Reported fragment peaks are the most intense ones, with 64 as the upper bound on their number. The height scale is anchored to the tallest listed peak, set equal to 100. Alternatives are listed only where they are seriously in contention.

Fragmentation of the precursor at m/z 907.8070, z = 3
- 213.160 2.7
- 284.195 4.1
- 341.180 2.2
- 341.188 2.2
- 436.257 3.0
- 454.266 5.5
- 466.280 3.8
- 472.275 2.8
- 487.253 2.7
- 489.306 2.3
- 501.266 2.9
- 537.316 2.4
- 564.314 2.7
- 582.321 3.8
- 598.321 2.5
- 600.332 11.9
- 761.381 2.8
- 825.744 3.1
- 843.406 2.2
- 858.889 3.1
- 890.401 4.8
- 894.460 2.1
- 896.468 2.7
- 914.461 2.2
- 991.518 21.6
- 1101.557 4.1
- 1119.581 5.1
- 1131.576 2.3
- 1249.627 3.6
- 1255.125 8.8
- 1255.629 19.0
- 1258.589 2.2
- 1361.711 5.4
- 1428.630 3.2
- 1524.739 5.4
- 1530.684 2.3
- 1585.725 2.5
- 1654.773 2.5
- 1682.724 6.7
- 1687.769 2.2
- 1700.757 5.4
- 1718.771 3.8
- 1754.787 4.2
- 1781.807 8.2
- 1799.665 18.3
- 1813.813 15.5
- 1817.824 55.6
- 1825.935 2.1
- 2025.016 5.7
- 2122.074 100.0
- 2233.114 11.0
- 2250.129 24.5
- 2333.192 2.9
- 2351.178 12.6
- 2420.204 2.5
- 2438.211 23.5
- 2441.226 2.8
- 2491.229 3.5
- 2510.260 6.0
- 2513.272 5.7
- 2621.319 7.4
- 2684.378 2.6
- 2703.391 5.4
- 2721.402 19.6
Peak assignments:
y3: 466.280
y7: 894.460
y8: 991.518
y9: 1119.581
y11: 1361.711
y15: 1825.935
y17: 2025.016
y18: 2122.074
y19: 2250.129
y20: 2351.178
y21: 2438.211
y22 2+: 1255.125
b2: 213.160
b3: 284.195
b5: 472.275
b6: 600.332
y8-H2O 2+: 487.253
y9-H2O: 1101.557
y19-NH3: 2233.114
y20-H2O: 2333.192
y21-H2O: 2420.204
y22-H2O: 2491.229
b5-H2O: 454.266
b6-H2O: 582.321
precursor: 2721.402
internal-PAQTTV: 598.321
y22 2+ iso1: 1255.629
Best match: VIASTQPAQTTVYLEQPEAIDYKR
Posterior probability: 0.99
Modified residues: none; Chemical formula: C121H193N31O40; Explained intensity: 60%; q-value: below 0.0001; From protein: Cytosine deaminase (codA, P25524); Protein's organism: Escherichia coli; Neutral mass: 2720.399 Da; Order taken from the database: V1-I2, A8-Q9, T10-Y13, L14-E15, E18-D21, Y22-R24

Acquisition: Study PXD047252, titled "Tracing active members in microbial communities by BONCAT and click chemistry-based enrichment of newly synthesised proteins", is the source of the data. Species listed for the study: Saccharomyces cerevisiae and Escherichia coli str. K-12 substr. W3110. Enzyme used for proteolysis: trypsin. Run on Bruker Daltonics timsTOF series.